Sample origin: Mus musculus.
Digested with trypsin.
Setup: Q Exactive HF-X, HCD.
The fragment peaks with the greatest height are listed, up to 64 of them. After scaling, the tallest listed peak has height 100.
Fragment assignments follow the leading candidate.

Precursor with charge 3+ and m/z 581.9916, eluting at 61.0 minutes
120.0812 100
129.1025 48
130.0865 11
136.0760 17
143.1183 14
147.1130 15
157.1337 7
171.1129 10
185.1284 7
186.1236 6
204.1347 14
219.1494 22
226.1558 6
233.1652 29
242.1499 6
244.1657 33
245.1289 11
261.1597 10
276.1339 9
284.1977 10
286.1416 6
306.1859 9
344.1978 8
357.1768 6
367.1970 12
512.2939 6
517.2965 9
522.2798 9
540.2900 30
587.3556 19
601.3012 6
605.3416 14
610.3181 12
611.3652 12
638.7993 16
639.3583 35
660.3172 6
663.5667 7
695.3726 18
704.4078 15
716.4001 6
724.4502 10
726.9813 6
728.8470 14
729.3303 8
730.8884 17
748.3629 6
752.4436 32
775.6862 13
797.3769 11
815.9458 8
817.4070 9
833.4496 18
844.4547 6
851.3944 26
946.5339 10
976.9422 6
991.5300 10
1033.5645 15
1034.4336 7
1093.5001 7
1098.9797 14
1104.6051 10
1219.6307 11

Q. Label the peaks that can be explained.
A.
- y1 +K, 147.1130
- y5, 605.3416
- y6 +V, 704.4078
- y7 +E, 833.4496
- y8 +L, 946.5339
- y9 +S, 1033.5645
- y10 +A, 1104.6051
- y11 +D, 1219.6307
- y11 2+, 610.3181
- y13 2+ +GI, 695.3726
- y14 2+ +A, 730.8884
- y16 2+ +GL, 815.9458
- b2 +LG, 171.1129
- b3 +L, 284.1977
- y1-H2O, 129.1025
- y1-NH3, 130.0865
- y6-NH3 2+, 344.1978
- a2, 143.1183
- int(GLA), 242.1499
- int(GID), 286.1416
- int(AGID), 357.1768

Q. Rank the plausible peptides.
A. LGLAGIDASLEVSNTRK
Confidence in the match: confident
Other contenders: none found

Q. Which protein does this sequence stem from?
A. Mediator of RNA polymerase II transcription subunit 13-like (Med13l, Q6JPI3), residues 503 to 519.

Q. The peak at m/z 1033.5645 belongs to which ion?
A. m/z 1033.5645 is labelled y9, which refers to the last 9 residues (SLEVSNTRK), charge 1+.

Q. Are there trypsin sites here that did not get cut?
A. Total missed: 1 (after R16).